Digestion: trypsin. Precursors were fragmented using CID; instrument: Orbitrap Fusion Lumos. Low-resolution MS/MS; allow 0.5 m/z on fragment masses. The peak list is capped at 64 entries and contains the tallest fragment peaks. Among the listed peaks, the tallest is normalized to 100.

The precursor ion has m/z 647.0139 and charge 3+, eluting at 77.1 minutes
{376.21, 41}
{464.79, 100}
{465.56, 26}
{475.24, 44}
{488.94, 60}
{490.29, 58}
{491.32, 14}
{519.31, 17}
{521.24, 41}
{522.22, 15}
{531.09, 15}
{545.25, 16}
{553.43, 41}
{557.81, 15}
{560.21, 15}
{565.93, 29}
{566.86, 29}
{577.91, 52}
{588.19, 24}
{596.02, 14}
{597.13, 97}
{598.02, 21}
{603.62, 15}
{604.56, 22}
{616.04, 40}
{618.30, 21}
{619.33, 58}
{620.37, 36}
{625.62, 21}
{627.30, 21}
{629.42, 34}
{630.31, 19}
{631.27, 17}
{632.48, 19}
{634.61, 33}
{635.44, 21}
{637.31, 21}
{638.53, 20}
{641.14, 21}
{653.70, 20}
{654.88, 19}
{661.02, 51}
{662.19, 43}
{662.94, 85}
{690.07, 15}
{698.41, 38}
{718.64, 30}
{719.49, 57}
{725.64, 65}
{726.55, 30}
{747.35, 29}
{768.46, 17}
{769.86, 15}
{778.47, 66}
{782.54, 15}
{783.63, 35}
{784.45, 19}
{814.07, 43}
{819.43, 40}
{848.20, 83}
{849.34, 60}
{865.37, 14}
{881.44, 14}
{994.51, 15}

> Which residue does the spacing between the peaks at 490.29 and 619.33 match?
The peaks are 129.04 apart, matching glutamate (E) with residue mass 129.04.

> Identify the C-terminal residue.
Lysine (K).

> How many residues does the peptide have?
Its length is 12 residues.

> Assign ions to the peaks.
  376.21 y1
  490.29 y2
  491.32 y2 isotope
  597.13 y6++
  619.33 y3
  641.14 precursor-H2O+++
  661.02 b9++
  725.64 b10++
  747.35 b6
  782.54 b11++
  783.63 y9++
  848.20 y10++

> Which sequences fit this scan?
LMEEIMSEK(tmt)ENK(tmt) (99%)

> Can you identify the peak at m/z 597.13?
At m/z 597.13 the ion is y6++, which denotes the last 6 residues (SEKENK), charge 2+.